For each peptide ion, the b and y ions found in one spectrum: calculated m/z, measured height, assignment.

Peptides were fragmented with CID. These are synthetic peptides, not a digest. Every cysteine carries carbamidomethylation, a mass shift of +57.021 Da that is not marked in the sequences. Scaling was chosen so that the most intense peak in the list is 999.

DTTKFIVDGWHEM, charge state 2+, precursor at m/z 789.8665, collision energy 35
{279.10, 15} y2
{318.13, 22} b3
{403.23, 5} b7^2
{416.16, 320} y3
{437.18, 4} y7^2
{446.22, 64} b4
{489.25, 12} b9^2
{567.26, 19} y9^2
{582.29, 12} b10^2
{593.29, 269} b5
{602.24, 62} y4
{631.31, 139} y10^2
{650.82, 499} b11^2
{659.26, 999} y5
{681.83, 133} y11^2
{706.38, 506} b6
{715.34, 786} b12^2
{732.35, 521} y12^2
{774.29, 518} y6
{805.45, 235} b7
{873.36, 639} y7
{920.47, 667} b8
{977.49, 48} b9
{986.44, 569} y8
{1133.51, 783} y9
{1163.57, 286} b10
{1261.60, 54} y10
{1300.63, 104} b11
{1362.65, 18} y11
{1429.67, 8} b12
{1463.70, 1} y12

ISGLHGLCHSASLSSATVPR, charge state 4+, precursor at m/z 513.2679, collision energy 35
{175.12, 48} y1
{186.12, 16} y3^2
{201.12, 73} b2
{236.65, 61} y4^2
{258.14, 25} b3
{272.17, 627} y5^2
{272.17, 627} y2
{283.16, 7} b6^2
{315.68, 117} y6^2
{354.84, 21} b10^3
{359.20, 52} y7^2
{371.23, 340} b4
{371.24, 340} y3
{378.52, 24} b11^3
{404.88, 21} y12^3
{407.53, 51} b12^3
{419.72, 21} b8^2
{445.23, 48} b13^3
{458.23, 15} y13^3
{459.26, 317} y9^2
{472.29, 908} y4
{474.24, 397} b14^3
{488.25, 244} b9^2
{495.92, 234} y14^3
{503.25, 64} b15^3
{508.29, 10} b5
{526.93, 366} b16^3
{531.76, 106} b10^2
{538.29, 12} y11^2
{543.32, 115} y5
{560.61, 610} b17^3
{560.61, 610} y16^3
{565.31, 37} b6
{567.28, 89} b11^2
{593.63, 287} b18^3
{598.31, 51} y17^3
{606.82, 55} y12^2
{617.32, 31} y18^3
{630.36, 102} y6
{646.33, 58} y19^3
{667.34, 511} b13^2
{678.39, 58} b7
{710.85, 999} b14^2
{717.39, 25} y7
{743.38, 6} y14^2
{754.37, 277} b15^2
{789.89, 302} b16^2
{838.42, 22} b8
{840.41, 89} b17^2
{840.42, 89} y16^2
{889.95, 6} b18^2
{938.47, 5} b19^2
{1133.55, 3} b11
{1212.63, 2} y12
{1220.58, 1} b12
{1420.70, 1} b14

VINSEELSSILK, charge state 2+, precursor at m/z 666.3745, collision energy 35
{213.16, 89} b2
{260.20, 58} y2
{327.20, 71} b3
{373.28, 33} y3
{395.24, 2} y7^2
{414.23, 36} b4
{459.76, 6} y8^2
{460.31, 274} y4
{503.28, 8} y9^2
{543.28, 108} b5
{547.34, 302} y5
{560.30, 191} y10^2
{616.84, 100} y11^2
{660.43, 63} y6
{672.32, 25} b6
{785.40, 93} b7
{789.47, 398} y7
{872.44, 97} b8
{918.51, 196} y8
{959.47, 18} b9
{1005.55, 285} y9
{1072.55, 32} b10
{1119.59, 999} y10
{1185.64, 83} b11
{1232.67, 14} y11

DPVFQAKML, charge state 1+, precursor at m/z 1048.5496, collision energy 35
{312.16, 1} b3
{391.24, 5} y3
{459.22, 1} b4
{462.27, 2} y4
{587.28, 6} b5
{658.32, 67} b6
{737.40, 1} y6
{786.41, 464} b7
{836.47, 9} y7
{917.45, 999} b8
{933.52, 101} y8

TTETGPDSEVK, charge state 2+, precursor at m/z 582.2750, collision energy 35
{203.10, 265} b2
{246.18, 104} y2
{289.15, 7} y5^2
{332.15, 87} b3
{337.67, 14} y6^2
{366.18, 29} y7^2
{375.22, 40} y3
{416.71, 10} y8^2
{433.19, 230} b4
{462.26, 169} y4
{481.23, 202} y9^2
{490.21, 137} b5
{531.75, 145} y10^2
{577.28, 2} y5
{587.27, 1} b6
{674.34, 577} y6
{702.29, 66} b7
{731.36, 793} y7
{789.33, 16} b8
{832.40, 857} y8
{918.37, 58} b9
{961.45, 999} y9
{1017.44, 129} b10
{1062.49, 14} y10

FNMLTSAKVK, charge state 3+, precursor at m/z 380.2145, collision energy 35
{147.11, 22} y1
{223.16, 9} y4^2
{246.18, 33} y2
{262.12, 252} b2
{266.68, 76} y5^2
{317.20, 210} y6^2
{373.74, 59} y7^2
{374.28, 18} y3
{393.16, 31} b3
{439.26, 999} y8^2
{445.31, 47} y4
{447.23, 12} b8^2
{496.28, 326} y9^2
{496.77, 275} b9^2
{506.24, 56} b4
{532.35, 119} y5
{607.29, 6} b5
{633.39, 109} y6
{694.32, 2} b6
{746.48, 24} y7
{765.36, 1} b7
{877.52, 1} y8
{893.45, 1} b8

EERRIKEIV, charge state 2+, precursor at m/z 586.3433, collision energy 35
{231.17, 13} y2
{244.66, 12} y4^2
{286.15, 32} b4^2
{301.20, 21} y5^2
{342.69, 14} b5^2
{360.21, 10} y3
{379.25, 4} y6^2
{406.74, 190} b6^2
{415.19, 9} b3
{457.30, 999} y7^2
{471.26, 698} b7^2
{488.31, 65} y4
{521.82, 882} y8^2
{527.80, 424} b8^2
{571.29, 43} b4
{601.39, 11} y5
{684.38, 26} b5
{757.49, 32} y6
{941.52, 3} b7
{1054.60, 6} b8

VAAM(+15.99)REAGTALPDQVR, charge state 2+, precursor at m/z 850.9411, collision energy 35
{242.15, 4} b3
{274.19, 22} y2
{389.19, 31} b4
{402.25, 999} y3
{450.25, 4} y8^2
{452.22, 12} b9^2
{478.76, 6} y9^2
{487.74, 23} b10^2
{514.28, 6} y10^2
{517.27, 26} y4
{544.28, 15} b11^2
{545.29, 55} b5
{614.33, 335} y5
{650.32, 23} b13^2
{656.85, 70} y12^2
{674.33, 56} b6
{714.35, 43} b14^2
{727.41, 107} y6
{730.37, 55} y13^2
{745.37, 62} b7
{765.89, 51} y14^2
{798.45, 293} y7
{801.41, 60} y15^2
{802.39, 111} b8
{899.49, 59} y8
{903.44, 21} b9
{956.52, 172} y9
{974.47, 40} b10
{1027.55, 165} y10
{1087.56, 281} b11
{1156.60, 109} y11
{1184.61, 20} b12
{1299.64, 832} b13
{1312.70, 26} y12
{1427.69, 22} b14
{1459.73, 2} y13
{1526.76, 97} b15
{1601.81, 1} y15